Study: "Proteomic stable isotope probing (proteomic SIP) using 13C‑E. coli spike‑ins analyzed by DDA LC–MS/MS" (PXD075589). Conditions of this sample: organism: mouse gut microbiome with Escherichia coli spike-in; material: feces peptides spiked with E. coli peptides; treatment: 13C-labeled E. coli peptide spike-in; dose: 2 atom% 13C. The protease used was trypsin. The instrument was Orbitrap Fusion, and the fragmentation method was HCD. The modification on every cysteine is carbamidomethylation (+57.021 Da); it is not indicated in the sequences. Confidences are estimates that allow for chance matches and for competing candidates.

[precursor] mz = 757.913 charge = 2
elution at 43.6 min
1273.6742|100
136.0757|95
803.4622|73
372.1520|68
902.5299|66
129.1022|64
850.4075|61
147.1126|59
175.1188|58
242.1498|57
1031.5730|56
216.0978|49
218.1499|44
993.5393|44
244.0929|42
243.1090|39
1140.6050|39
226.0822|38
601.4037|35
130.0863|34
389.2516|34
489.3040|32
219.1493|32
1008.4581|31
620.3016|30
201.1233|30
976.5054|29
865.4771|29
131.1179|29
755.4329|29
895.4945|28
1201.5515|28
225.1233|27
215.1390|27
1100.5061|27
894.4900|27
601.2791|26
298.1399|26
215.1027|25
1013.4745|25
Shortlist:
1. LQNQEVSDLVLTR (firm)
Monoisotopic mass: 1513.8100 Da
Explained intensity: 34%
Backbone bonds with an ion: 7 of 12
Order taken from the database: L1-Q2, N3-Q4, S7-D8, L9-V10, L11-T12
Peak labels:
175.12: y1
225.12: b2-NH3
242.15: b2
372.15: internal NQE
389.25: y3
601.40: y5
803.46: y7
902.53: y8
1031.57: y9
1273.67: y11